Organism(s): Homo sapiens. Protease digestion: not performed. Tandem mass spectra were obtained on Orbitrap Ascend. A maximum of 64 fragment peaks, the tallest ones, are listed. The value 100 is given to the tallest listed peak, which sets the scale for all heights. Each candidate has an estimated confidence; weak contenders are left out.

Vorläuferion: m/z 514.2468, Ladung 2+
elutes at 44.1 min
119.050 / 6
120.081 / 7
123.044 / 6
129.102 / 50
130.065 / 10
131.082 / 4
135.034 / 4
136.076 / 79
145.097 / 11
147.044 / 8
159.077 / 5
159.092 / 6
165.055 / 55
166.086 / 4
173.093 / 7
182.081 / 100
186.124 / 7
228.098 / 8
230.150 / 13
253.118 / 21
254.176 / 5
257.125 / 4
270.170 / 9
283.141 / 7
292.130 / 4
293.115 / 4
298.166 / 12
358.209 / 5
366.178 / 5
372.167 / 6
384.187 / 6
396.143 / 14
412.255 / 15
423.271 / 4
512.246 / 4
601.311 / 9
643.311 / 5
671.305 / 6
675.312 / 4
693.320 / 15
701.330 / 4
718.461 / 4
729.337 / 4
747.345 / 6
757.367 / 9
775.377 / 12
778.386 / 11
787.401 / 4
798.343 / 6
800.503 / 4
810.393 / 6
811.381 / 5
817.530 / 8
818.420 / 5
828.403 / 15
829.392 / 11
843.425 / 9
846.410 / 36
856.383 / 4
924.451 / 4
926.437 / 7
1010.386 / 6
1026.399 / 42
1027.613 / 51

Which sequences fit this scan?
TKQGWSSAY
Reliability: very strong
Alternatives: none close

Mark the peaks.
y1	182.081
y2	253.118
y7	798.343
y8	926.437
b2	230.150
b3	358.209
b5	601.311
b7	775.377
b8	846.410
b7-H2O	757.367
b8-H2O	828.403
b8-NH3	829.392
a8	818.420
int SA-CO	131.082
int SA	159.077
int QGW	372.167
imm(Y)	136.076
imm(W)	159.092

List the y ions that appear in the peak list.
y1, y2, y7 and y8.

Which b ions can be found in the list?
b2, b3, b5, b7 and b8.